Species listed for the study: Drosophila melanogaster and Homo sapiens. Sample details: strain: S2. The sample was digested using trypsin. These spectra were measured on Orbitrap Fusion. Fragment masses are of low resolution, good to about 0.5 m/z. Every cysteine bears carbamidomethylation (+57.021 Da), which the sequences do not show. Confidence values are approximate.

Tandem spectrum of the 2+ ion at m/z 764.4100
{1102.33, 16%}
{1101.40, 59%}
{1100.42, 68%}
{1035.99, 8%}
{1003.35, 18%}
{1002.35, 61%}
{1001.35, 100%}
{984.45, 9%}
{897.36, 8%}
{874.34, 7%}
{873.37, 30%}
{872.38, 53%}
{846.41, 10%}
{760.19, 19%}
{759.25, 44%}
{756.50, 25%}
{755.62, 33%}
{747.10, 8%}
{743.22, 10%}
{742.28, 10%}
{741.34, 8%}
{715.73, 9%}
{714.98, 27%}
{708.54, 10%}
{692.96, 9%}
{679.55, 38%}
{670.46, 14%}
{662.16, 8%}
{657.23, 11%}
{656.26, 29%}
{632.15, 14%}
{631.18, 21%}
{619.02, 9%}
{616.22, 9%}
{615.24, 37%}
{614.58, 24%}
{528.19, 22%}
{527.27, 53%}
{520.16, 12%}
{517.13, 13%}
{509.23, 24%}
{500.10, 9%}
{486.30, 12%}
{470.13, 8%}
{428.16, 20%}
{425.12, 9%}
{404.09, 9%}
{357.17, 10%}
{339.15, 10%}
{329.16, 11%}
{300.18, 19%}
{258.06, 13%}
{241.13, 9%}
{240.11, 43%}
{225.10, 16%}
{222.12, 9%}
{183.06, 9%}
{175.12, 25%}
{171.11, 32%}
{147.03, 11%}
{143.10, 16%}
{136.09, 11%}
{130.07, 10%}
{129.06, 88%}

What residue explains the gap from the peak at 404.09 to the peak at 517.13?
It works out to 113.04, which fits leucine or isoleucine (L/I) (residue mass 113.08).

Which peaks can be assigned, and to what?
143.10 a2, 171.11 b2, 175.12 y1, 300.18 b3, 404.09 y3, 428.16 b4, 500.10 y4-17, 509.23 b5-18, 517.13 y4, 527.27 b5, 528.19 b5+i, 615.24 y10^2, 631.18 y5, 656.26 b6, 657.23 b6+i, 679.55 y11^2, 714.98 y12^2, 742.28 y6-17, 755.62 precursor-18^2, 759.25 y6, 760.19 y6+i, 872.38 y7, 873.37 y7+i, 897.36 b8, 984.45 y8-17, 1001.35 y8, 1002.35 y8+i, 1100.42 y9, 1101.40 y9+i

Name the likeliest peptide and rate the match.
VAEKVELQNLNDR (0.99)